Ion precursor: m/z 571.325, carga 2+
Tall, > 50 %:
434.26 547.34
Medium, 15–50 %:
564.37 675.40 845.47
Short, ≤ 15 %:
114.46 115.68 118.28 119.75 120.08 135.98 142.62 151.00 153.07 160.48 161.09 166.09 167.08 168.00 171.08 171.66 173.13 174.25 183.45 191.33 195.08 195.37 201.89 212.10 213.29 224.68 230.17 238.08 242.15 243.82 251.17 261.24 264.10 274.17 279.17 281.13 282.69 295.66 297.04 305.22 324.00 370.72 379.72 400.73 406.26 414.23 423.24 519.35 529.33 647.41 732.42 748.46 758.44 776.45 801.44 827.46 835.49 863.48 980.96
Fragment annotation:
| m/z | ion |
|---|---|
| 166.09 | y1 +F |
| 279.17 | y2 +I |
| 434.26 | b1 +[TMTpro]-E |
| 547.34 | b2 +L |
| 675.40 | b3 +Q |
| 776.45 | b4 +T |
| 863.48 | b5 +S |
| 529.33 | b2-H2O |
| 758.44 | b4-H2O |
| 845.47 | b5-H2O |
| 406.26 | a1 |
| 519.35 | a2 |
| 647.41 | a3 |
| 748.46 | a4 |
| 835.49 | a5 |
| 242.15 | int(LQ) |
| 120.08 | imm(F) |
| 305.22 | cleaved tag |
Call: [TMTpro]-ELQTSIF (0.99)
Explained intensity: 70%
Backbone bonds with an ion: 6 of 6
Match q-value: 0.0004
From protein: ER membrane protein complex subunit 3 (Emc3, Q99KI3)
Position in protein: 255-261
Order taken from the database: none

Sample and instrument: The sample was prepared from Mus musculus. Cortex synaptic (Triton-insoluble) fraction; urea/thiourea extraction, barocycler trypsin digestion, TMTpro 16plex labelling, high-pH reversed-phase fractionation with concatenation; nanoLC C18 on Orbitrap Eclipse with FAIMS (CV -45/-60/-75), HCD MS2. The sample: strain: Ts65Dn x B6C3F1 offspring; material: cerebral cortex synaptic fraction; extract: Triton-insoluble synaptic fraction. Digestion protease: trypsin.